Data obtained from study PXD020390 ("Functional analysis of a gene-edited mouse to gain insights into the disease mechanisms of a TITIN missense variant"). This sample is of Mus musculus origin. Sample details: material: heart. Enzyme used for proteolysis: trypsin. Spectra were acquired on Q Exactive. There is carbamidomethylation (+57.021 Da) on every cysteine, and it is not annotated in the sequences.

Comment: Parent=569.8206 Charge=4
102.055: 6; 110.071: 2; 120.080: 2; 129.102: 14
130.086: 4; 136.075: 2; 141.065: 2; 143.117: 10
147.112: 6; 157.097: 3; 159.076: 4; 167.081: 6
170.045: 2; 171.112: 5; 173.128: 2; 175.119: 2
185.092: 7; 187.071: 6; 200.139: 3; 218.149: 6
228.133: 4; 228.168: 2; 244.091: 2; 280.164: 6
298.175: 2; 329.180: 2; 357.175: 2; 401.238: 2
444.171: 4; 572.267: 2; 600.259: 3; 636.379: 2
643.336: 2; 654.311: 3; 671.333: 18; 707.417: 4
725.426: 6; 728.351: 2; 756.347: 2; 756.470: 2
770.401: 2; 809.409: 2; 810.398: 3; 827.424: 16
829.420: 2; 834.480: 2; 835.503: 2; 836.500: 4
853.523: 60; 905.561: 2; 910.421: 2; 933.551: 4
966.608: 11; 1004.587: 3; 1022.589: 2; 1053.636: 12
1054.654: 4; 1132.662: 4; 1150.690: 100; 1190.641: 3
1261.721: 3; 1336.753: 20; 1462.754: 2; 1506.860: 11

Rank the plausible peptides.
VKAENEVGIGEPSLPSRPVVAK
Confidence: 99%
Close rivals: n/a

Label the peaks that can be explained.
m/z 102.055: immonium E
m/z 129.102: y1-H2O
m/z 130.086: y1-NH3
m/z 143.117: int. GI-CO
m/z 147.112: y1
m/z 157.097: int. VG
m/z 159.076: int. GE-CO
m/z 167.081: int. PS-H2O
m/z 171.112: int. GI
m/z 185.092: int. PS
m/z 187.071: int. GE
m/z 200.139: y2-H2O
m/z 218.149: y2
m/z 228.133: int. GIG
m/z 228.168: b2
m/z 244.091: int. EN
m/z 280.164: int. PSL-H2O
m/z 298.175: int. PSL
m/z 329.180: int. KAE
m/z 357.175: int. GIGE
m/z 444.171: int. AENE
m/z 636.379: int. PSRPVV
m/z 643.336: a6
m/z 654.311: b6-NH3
m/z 671.333: b6
m/z 725.426: y14++
m/z 756.470: y7
m/z 770.401: b7
m/z 809.409: b8-H2O
m/z 810.398: b8-NH3
m/z 827.424: b8
m/z 836.500: y8-NH3
m/z 853.523: y8
m/z 966.608: y9
m/z 1053.636: y10
m/z 1150.690: y11
m/z 1261.721: y12-H2O
m/z 1336.753: y13
m/z 1506.860: y15

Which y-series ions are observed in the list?
y1, y2, y7, y8, y9, y10, y11, y13, y14 and y15.

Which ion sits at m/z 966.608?
The peak at m/z 966.608 is y9: the last 9 residues (LPSRPVVAK), charge 1+.

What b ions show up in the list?
b2, b6, b7 and b8.

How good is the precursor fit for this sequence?
With a calculated m/z of 569.8207, the error comes to -0.1 ppm.